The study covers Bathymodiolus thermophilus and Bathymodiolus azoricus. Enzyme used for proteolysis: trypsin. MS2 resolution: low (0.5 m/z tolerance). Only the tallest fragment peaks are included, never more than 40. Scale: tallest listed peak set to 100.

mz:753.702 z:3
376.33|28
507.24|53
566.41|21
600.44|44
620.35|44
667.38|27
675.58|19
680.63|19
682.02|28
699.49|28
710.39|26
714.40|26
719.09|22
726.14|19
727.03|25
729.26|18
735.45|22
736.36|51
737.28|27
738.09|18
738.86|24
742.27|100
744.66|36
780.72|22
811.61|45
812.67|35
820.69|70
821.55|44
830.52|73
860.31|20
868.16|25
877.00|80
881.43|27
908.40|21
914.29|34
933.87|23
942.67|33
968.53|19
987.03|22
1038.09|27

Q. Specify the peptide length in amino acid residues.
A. The peptide is 20 residues long.

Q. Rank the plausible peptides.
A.
* ALTSNIVLNSDYSNFLMNDK | secure

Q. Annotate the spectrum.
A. 376.33: y3, 507.24: y4, 566.41: y9^2+, 600.44: b6, 620.35: y5, 667.38: y11^2+, 699.49: b7, 811.61: b15-18^2+, 820.69: b15^2+, 830.52: y14^2+, 868.16: b16-18^2+, 877.00: b16^2+, 881.43: y7, 942.67: b17^2+, 968.53: y8, 1038.09: y18^2+

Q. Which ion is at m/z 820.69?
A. m/z 820.69 is due to b15^2+, that is, the first 15 residues (ALTSNIVLNSDYSNF), charge 2+.

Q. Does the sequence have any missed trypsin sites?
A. None present.

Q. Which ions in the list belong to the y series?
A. y3, y4, y5, y7, y8, y9, y11, y14 and y18.